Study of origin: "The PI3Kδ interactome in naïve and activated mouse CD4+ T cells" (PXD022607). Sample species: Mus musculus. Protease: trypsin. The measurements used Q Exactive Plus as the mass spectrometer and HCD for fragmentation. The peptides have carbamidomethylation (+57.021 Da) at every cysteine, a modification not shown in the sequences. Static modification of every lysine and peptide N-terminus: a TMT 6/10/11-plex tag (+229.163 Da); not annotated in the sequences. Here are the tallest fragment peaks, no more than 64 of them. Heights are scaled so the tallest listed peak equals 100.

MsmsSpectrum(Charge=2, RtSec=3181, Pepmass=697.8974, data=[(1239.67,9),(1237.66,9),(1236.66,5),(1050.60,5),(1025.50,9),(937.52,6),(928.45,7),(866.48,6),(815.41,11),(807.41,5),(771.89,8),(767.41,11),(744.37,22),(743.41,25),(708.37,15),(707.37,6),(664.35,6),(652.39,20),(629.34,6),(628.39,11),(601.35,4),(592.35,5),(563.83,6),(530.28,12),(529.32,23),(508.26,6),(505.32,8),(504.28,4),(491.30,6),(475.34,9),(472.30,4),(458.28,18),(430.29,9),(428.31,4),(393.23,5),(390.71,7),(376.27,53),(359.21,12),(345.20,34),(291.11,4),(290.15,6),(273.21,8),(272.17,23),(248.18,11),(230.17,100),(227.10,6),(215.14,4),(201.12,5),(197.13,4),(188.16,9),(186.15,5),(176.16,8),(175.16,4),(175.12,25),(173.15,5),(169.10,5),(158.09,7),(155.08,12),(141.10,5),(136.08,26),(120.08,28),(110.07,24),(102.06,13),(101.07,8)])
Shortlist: {"DLAVDFEK": "99%"}
Bonds covered: 7 of 7; Protein match: snRNA-activating protein complex subunit 2 (Snapc2, Q91XA5); Residues: 224-231; Order taken from the database: none
Assigned peaks: {"376.27": "y1", "505.32": "y2", "652.39": "y3", "767.41": "y4", "866.48": "y5", "937.52": "y6", "1050.60": "y7", "345.20": "b1", "458.28": "b2", "529.32": "b3", "628.39": "b4", "743.41": "b5", "430.29": "a2", "102.06": "immonium E", "120.08": "immonium F", "230.17": "tag ion"}